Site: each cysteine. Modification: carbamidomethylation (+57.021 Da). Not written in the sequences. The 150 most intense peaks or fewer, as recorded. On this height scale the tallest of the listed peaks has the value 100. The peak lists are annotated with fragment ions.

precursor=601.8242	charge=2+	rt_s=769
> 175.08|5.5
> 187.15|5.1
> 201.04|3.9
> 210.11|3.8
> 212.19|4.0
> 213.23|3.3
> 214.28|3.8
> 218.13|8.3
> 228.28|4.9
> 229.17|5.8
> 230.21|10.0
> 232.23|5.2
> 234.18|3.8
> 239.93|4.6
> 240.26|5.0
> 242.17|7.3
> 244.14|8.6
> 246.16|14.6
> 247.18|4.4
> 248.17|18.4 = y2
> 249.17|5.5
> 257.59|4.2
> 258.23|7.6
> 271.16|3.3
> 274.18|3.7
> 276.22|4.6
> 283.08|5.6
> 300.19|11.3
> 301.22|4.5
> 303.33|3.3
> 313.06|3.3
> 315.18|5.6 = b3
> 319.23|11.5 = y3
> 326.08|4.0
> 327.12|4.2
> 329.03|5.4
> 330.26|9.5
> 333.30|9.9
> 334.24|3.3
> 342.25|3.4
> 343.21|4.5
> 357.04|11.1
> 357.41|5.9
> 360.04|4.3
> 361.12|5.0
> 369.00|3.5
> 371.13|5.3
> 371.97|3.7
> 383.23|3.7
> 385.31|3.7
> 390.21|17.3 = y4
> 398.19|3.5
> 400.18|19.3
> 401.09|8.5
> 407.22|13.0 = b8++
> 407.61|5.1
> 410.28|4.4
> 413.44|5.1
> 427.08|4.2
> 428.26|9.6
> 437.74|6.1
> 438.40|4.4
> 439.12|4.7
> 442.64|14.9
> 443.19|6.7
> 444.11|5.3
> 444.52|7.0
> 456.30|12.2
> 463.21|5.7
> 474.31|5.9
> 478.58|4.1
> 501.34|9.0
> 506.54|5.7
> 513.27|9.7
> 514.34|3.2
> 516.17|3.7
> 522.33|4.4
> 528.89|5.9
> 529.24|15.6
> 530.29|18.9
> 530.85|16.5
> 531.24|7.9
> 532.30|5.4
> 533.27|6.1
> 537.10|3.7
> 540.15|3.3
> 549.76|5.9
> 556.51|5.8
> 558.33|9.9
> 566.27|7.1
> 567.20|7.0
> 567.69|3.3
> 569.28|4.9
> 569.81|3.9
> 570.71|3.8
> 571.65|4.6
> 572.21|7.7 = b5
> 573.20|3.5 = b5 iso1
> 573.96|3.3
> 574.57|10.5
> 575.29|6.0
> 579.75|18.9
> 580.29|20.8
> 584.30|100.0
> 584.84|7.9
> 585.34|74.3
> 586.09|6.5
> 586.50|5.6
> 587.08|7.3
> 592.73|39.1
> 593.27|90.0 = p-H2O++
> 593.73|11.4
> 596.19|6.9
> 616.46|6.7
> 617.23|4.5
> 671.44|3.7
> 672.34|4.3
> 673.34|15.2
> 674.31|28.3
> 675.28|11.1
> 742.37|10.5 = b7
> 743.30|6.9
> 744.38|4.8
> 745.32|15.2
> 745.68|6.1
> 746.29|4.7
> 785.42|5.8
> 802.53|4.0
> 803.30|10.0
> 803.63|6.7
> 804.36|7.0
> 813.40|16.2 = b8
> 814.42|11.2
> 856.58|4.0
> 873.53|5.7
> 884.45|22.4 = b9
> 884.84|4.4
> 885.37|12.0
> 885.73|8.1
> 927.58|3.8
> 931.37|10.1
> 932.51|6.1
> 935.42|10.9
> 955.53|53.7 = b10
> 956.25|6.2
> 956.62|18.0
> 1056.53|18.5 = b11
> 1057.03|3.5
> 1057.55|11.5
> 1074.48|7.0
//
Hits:
- RGTEQVAAAATK	99%
PTMs: none | Elemental formula: C49H87N17O18 | Precursor error: -6.4 ppm | Matched intensity: 20% | Cleavages seen: 7 of 11 | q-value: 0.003 | Protein match: PDZ domain-containing protein (AB1Y20_013720, A0AB34IJW3) | Location: 361-372 | Taxon: Prymnesium parvum | Observed mass: 1201.634 Da

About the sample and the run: Sample source (organism): Prymnesium parvum. Sample conditions: strain: 12B1; material: lyophilized cell pellet; extract: tryptic peptides (urea/SDS lysate). Cleaved with trypsin. Fragmentation by CID; spectra measured on Orbitrap Fusion. Fragments were measured at unit resolution, so match them within 0.5 m/z.